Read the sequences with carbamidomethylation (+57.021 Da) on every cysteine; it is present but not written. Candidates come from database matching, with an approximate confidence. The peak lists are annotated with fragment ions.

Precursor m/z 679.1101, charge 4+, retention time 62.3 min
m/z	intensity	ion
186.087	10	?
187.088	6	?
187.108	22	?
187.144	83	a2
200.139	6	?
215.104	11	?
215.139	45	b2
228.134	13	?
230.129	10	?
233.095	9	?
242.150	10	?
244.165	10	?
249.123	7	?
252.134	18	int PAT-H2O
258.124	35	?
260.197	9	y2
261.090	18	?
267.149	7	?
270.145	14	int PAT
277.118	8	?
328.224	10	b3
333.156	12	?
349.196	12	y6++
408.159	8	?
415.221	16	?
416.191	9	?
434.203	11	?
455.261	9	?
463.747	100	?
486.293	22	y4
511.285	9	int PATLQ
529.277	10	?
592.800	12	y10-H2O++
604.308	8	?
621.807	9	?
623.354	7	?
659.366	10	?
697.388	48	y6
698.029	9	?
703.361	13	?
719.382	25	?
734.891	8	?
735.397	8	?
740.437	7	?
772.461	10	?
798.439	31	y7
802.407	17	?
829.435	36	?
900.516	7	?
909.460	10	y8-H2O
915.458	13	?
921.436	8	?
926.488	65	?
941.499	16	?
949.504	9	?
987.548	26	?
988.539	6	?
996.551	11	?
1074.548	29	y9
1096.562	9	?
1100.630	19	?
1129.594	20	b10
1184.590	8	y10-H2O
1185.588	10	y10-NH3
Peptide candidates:
#1 TIIAMENDKIPATLQFETPNPEIK, 90%
Chemical formula: C121H197N29O39S | Calculated monoisotopic mass: 2712.4044 Da | Error: +2.5 ppm | Matched intensity: 35% | Bonds covered: 8 of 23 | Protein match: Uncharacterized protein (PSYICH_LOCUS14928, A0A9P0GMS7) | Organism: Psylliodes chrysocephalus | Observed mass: 2712.411 Da
Probable co-eluting peptide: AGVNISVVAGQLPPGAVAQMR (3+, m/z 679.04): b3 = 228.13, b5 = 455.26, y8 = 829.44, y9 = 926.49, b11 = 996.55

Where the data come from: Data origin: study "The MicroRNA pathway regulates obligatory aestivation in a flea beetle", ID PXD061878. The material is from Psylliodes chrysocephalus. Whole bodies of four females pooled, urea/thiourea extraction, chloroform/methanol precipitation, trypsin digestion in RapiGest, C18 StageTip cleanup; nano-LC reversed phase on Q Exactive HF, data-dependent top-10 HCD, label-free quantification in MaxQuant. Conditions of this sample: material: whole body, adult females (pool of 4). Digestion of the proteins employed trypsin. Fragmentation was carried out by HCD.